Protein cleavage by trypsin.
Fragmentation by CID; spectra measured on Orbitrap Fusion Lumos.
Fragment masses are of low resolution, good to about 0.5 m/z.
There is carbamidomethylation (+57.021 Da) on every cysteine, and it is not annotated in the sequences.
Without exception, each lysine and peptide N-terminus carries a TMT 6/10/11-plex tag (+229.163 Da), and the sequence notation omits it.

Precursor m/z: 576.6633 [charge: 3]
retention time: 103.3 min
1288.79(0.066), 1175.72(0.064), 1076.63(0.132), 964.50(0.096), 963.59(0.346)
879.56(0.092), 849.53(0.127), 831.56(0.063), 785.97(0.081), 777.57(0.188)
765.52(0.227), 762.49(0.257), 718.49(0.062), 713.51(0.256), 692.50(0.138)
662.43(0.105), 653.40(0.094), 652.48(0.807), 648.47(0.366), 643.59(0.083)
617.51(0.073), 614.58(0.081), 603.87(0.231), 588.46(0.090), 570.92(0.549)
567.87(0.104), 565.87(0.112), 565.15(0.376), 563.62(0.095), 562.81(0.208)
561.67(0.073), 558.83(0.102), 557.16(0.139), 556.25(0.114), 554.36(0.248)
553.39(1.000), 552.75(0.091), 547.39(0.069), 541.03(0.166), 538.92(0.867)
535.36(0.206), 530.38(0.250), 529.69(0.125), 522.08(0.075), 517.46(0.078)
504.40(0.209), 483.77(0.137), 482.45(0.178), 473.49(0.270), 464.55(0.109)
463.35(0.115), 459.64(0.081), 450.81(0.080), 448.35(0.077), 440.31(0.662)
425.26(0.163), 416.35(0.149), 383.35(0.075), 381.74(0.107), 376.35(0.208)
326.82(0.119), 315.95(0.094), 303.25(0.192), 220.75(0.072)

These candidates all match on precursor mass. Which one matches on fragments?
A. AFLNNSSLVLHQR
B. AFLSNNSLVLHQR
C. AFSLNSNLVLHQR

C, i.e. AFSLNSNLVLHQR.

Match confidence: 99%
Marked peaks:
303.25,y2
440.31,y3
220.75,y3++
553.39,y4
652.48,y5
326.82,y5++
765.52,y6
383.35,y6++
879.56,y7
483.77,y8++
541.03,y9++
448.35,b2
535.36,b3
648.47,b4
762.49,b5
849.53,b6
425.26,b6++
963.59,b7
482.45,b7++
1076.63,b8
538.92,b8++
1175.72,b9
1288.79,b10
713.51,b11++
777.57,b12++
517.46,b3-H2O
831.56,b6-H2O
416.35,b6-H2O++
473.49,b7-H2O++
588.46,b9++ or y10-H2O++
570.92,parent-H2O+++
554.36,y4 isotope
653.40,y5 isotope
964.50,b7 isotope